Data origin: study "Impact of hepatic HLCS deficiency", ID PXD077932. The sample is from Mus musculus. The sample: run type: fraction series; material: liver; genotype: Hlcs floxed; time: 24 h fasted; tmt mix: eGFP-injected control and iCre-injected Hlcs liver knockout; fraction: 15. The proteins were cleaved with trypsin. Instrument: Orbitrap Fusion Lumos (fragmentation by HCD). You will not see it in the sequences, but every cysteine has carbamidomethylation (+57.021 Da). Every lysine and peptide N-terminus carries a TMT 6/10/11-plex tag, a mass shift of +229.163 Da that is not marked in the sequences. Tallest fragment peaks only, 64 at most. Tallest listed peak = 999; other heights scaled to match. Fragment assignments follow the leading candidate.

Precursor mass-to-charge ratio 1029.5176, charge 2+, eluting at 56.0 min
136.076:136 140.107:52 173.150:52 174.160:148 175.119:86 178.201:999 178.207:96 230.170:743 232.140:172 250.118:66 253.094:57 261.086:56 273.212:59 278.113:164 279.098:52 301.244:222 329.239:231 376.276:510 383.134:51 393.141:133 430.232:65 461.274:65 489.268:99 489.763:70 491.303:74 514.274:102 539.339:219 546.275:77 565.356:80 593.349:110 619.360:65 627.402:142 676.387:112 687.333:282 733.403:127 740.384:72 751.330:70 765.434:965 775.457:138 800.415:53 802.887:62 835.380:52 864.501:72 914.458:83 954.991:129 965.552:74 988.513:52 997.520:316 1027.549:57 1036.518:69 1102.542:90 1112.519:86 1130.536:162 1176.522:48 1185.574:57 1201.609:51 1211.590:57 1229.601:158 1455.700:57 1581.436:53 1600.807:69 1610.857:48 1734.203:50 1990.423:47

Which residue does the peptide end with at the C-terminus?
K, that is, lysine.

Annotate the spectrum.
y1 +K = 376.276, y2 +Y = 539.339, y4 +PE = 765.434, y5 +V = 864.501, y6 +T = 965.552, b1 +V = 329.239, b2 +C = 489.268, b4 +M(+15.99)D = 751.330, b4-CH4SO = 687.333, b5-CH4SO = 800.415, b6-CH4SO = 914.458, b8-CH4SO = 1130.536, b8-H2O = 1176.522, b9-CH4SO = 1229.601, b11-CH4SO = 1455.700, a1 = 301.244, a2 = 461.274, prec-CH4SO++ = 997.520, Y immonium = 136.076, tag ion = 230.170

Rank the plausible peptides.
VCM(+15.99)DLNDTVPEYK
Confidence in the match: firm

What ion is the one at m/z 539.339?
Ion: y2. m/z: 539.339. Corresponds to the last 2 residues (YK), charge 1+.

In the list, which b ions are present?
b1, b2 and b4.

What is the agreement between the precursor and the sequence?
The theoretical value, m/z 1029.5180, yields a relative error of -0.4 ppm.

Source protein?
Guanine deaminase (Gda, Q9R111), residues 169 to 181 (other genes whose proteins hold it: 1).